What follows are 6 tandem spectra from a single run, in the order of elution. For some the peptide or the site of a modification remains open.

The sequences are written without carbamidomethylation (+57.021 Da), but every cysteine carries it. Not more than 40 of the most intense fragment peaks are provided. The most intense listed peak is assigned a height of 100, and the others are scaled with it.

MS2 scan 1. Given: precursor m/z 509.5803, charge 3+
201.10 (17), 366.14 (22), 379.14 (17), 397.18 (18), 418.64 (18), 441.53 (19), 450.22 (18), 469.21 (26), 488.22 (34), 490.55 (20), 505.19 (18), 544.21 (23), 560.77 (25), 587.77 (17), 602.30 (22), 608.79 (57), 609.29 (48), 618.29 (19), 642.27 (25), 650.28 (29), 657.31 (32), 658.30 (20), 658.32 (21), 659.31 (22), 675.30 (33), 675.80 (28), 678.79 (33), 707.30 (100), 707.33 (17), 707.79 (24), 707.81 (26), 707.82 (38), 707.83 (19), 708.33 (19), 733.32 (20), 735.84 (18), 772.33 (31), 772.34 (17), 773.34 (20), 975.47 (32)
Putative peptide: IDHK[+114.0429]FDLM[+15.9949]YSK (confidence 99%)
Peak assignments:
201.10 17 a2
366.14 22 b3
379.14 17 y3-H2O
397.18 18 y3
418.64 18 ?
441.53 19 ?
450.22 18 ?
469.21 26 ?
488.22 34 ?
490.55 20 ?
505.19 18 ?
544.21 23 y4
560.77 25 ?
587.77 17 ?
602.30 22 ?
608.79 57 ?
609.29 48 ?
618.29 19 ?
642.27 25 ?
650.28 29 y9++
657.31 32 y5
658.30 20 ?
658.32 21 ?
659.31 22 ?
675.30 33 ?
675.80 28 ?
678.79 33 ?
707.30 100 y10++
707.33 17 ?
707.79 24 ?
707.81 26 ?
707.82 38 ?
707.83 19 ?
708.33 19 ?
733.32 20 ?
735.84 18 ?
772.33 31 y6
772.34 17 ?
773.34 20 ?
975.47 32 ?

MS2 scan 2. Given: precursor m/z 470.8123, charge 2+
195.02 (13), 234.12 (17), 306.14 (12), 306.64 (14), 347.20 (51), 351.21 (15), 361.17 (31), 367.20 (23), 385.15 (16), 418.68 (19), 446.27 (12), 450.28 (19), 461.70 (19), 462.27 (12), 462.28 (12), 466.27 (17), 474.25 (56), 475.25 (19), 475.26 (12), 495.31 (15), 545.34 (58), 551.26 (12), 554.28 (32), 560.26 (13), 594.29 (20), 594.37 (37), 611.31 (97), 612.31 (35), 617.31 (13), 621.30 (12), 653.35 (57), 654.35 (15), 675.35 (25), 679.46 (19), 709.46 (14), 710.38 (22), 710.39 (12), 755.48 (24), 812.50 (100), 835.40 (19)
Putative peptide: KGPLVVLSK (confidence 99%)
Peak assignments:
195.02 13 ?
234.12 17 y2
306.14 12 ?
306.64 14 ?
347.20 51 y3
351.21 15 ?
361.17 31 ?
367.20 23 ?
385.15 16 ?
418.68 19 ?
446.27 12 y4
450.28 19 ?
461.70 19 precursor-H2O++
462.27 12 ?
462.28 12 ?
466.27 17 ?
474.25 56 ?
475.25 19 ?
475.26 12 ?
495.31 15 b5
545.34 58 y5
551.26 12 ?
554.28 32 ?
560.26 13 ?
594.29 20 ?
594.37 37 b6
611.31 97 ?
612.31 35 ?
617.31 13 ?
621.30 12 ?
653.35 57 ?
654.35 15 ?
675.35 25 ?
679.46 19 a7
709.46 14 ?
710.38 22 ?
710.39 12 ?
755.48 24 y7
812.50 100 y8
835.40 19 ?

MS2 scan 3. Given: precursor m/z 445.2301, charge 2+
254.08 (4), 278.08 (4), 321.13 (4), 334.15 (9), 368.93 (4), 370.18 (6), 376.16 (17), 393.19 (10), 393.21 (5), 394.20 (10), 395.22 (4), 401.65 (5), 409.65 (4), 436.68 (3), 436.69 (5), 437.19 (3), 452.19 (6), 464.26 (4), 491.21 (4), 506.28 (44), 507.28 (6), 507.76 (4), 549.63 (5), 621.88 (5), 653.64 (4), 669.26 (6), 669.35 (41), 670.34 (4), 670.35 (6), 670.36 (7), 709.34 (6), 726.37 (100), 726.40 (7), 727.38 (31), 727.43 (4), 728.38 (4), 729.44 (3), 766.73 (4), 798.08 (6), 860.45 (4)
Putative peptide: YGYIFAR (confidence 98%)
Peak assignments:
254.08 4 ?
278.08 4 ?
321.13 4 ?
334.15 9 ?
368.93 4 ?
370.18 6 ?
376.16 17 y3-NH3
393.19 10 y3
393.21 5 ?
394.20 10 ?
395.22 4 ?
401.65 5 ?
409.65 4 ?
436.68 3 ?
436.69 5 ?
437.19 3 ?
452.19 6 ?
464.26 4 ?
491.21 4 ?
506.28 44 y4
507.28 6 y4 isotope
507.76 4 ?
549.63 5 ?
621.88 5 ?
653.64 4 ?
669.26 6 ?
669.35 41 y5
670.34 4 y5 isotope
670.35 6 ?
670.36 7 ?
709.34 6 y6-NH3
726.37 100 y6
726.40 7 ?
727.38 31 ?
727.43 4 ?
728.38 4 ?
729.44 3 ?
766.73 4 ?
798.08 6 ?
860.45 4 ?

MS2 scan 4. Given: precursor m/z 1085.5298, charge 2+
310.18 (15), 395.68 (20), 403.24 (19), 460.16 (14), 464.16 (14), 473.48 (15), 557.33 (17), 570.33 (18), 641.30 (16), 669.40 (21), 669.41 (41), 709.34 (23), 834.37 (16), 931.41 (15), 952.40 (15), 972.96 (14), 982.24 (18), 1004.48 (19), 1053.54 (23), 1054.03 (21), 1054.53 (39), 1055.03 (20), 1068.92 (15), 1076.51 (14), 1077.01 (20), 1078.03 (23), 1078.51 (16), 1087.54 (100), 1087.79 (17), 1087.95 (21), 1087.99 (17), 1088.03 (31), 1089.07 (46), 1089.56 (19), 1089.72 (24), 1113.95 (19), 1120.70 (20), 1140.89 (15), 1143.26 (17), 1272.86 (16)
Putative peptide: LPVIFVCENNQFAM[+15.9949]GTSVK (confidence 60%)
Peak assignments:
310.18 15 b3
395.68 20 ?
403.24 19 ?
460.16 14 ?
464.16 14 ?
473.48 15 ?
557.33 17 ?
570.33 18 b5
641.30 16 a6
669.40 21 ?
669.41 41 b6
709.34 23 y7
834.37 16 ?
931.41 15 ?
952.40 15 ?
972.96 14 ?
982.24 18 ?
1004.48 19 ?
1053.54 23 ?
1054.03 21 ?
1054.53 39 b9-H2O
1055.03 20 ?
1068.92 15 ?
1076.51 14 precursor-H2O++
1077.01 20 ?
1078.03 23 ?
1078.51 16 ?
1087.54 100 ?
1087.79 17 ?
1087.95 21 ?
1087.99 17 ?
1088.03 31 ?
1089.07 46 ?
1089.56 19 ?
1089.72 24 ?
1113.95 19 ?
1120.70 20 ?
1140.89 15 ?
1143.26 17 ?
1272.86 16 ?

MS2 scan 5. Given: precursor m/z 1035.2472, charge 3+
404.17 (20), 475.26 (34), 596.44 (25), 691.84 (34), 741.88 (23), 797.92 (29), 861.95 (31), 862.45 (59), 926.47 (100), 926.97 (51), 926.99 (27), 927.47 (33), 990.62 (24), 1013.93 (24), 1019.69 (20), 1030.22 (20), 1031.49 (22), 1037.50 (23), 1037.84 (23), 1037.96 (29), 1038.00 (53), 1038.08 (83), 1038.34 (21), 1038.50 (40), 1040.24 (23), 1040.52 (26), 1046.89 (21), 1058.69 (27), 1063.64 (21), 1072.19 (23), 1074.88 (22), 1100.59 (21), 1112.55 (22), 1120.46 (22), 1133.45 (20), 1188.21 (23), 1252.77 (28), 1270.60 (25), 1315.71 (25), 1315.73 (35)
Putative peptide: VEHVQHVVQPVEVIEEPVIQQIVTINK (confidence 60%)
Peak assignments:
404.17 20 ?
475.26 34 y4
596.44 25 ?
691.84 34 b12++ or y12++
741.88 23 ?
797.92 29 b14++
861.95 31 b15++ or y15++
862.45 59 ?
926.47 100 b16++ or y16++
926.97 51 ?
926.99 27 ?
927.47 33 ?
990.62 24 ?
1013.93 24 ?
1019.69 20 ?
1030.22 20 ?
1031.49 22 ?
1037.50 23 ?
1037.84 23 ?
1037.96 29 ?
1038.00 53 ?
1038.08 83 ?
1038.34 21 ?
1038.50 40 ?
1040.24 23 ?
1040.52 26 ?
1046.89 21 ?
1058.69 27 ?
1063.64 21 ?
1072.19 23 b19-H2O++
1074.88 22 ?
1100.59 21 ?
1112.55 22 ?
1120.46 22 ?
1133.45 20 ?
1188.21 23 ?
1252.77 28 y11 or b11
1270.60 25 ?
1315.71 25 b23++
1315.73 35 ?

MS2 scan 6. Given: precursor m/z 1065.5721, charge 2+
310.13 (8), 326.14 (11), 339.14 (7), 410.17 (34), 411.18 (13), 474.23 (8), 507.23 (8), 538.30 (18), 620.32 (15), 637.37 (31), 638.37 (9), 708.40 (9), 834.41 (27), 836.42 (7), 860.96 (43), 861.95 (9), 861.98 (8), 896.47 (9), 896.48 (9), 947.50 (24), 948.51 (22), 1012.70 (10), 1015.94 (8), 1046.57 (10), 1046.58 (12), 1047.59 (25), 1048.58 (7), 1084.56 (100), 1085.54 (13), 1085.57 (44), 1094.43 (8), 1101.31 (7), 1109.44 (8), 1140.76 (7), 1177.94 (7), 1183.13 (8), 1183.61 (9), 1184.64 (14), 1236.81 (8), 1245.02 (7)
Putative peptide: [-17.0265]-QGAVAPLDVIVPAGNTGLEPTK (confidence 90%)
Peak assignments:
310.13 8 ?
326.14 11 ?
339.14 7 b4
410.17 34 b5
411.18 13 b5 isotope
474.23 8 y4
507.23 8 b6
538.30 18 ?
620.32 15 b7
637.37 31 ?
638.37 9 ?
708.40 9 ?
834.41 27 b9
836.42 7 ?
860.96 43 y17++
861.95 9 ?
861.98 8 ?
896.47 9 ?
896.48 9 y18++
947.50 24 b10
948.51 22 ?
1012.70 10 ?
1015.94 8 ?
1046.57 10 ?
1046.58 12 b11
1047.59 25 ?
1048.58 7 ?
1084.56 100 y11
1085.54 13 y11 isotope
1085.57 44 ?
1094.43 8 ?
1101.31 7 ?
1109.44 8 ?
1140.76 7 ?
1177.94 7 ?
1183.13 8 ?
1183.61 9 y12
1184.64 14 ?
1236.81 8 ?
1245.02 7 ?

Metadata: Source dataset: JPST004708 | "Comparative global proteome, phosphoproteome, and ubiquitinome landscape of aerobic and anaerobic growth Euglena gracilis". Sampled organism(s): Euglena gracilis. The digesting enzyme was trypsin. Low-resolution MS/MS; allow 0.5 m/z on fragment masses.